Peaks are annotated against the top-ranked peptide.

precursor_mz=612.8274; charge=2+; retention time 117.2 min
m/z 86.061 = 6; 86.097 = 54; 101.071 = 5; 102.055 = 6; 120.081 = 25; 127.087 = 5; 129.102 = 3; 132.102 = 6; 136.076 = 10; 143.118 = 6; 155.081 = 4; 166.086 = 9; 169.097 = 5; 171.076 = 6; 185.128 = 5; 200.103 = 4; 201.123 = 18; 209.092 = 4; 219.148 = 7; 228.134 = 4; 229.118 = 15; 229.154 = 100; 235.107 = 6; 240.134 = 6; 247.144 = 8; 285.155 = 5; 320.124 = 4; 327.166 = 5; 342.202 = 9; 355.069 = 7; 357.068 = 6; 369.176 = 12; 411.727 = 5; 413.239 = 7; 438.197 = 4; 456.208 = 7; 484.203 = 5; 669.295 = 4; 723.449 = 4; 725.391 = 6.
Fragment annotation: y2 at 229.154, imm(L/I) at 86.097, a2 at 201.123, b2 at 229.118, internal-PAAE at 369.176, b3 at 342.202, b4 at 413.239, y1 at 132.102, imm(E) at 102.055, internal-PAA at 240.134, internal-PA at 169.097, internal-LA at 185.128, imm(Q) at 101.071, internal-SPAA at 327.166, internal-AQ at 200.103
Top candidate: DILAQSPAAEPL, 99%
Chemical formula: C54H89N13O19 | Precursor mass error: +0.4 ppm | Explained intensity: 62% | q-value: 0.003 | Protein: Laminin subunit beta-1 (LAMB1, P07942) | Position in protein: 1232-1243 | Organism: Homo sapiens | Specificity: one end was not made by the enzyme

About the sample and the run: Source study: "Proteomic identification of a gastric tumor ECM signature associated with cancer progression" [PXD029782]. Sample organism: Homo sapiens. Conditions of this sample: material: normal distant gastric mucosa ECM (decellularized); clinical group: gastric adenocarcinoma patient. Enzyme: trypsin. Tandem mass spectra were obtained on Q Exactive by means of HCD fragmentation.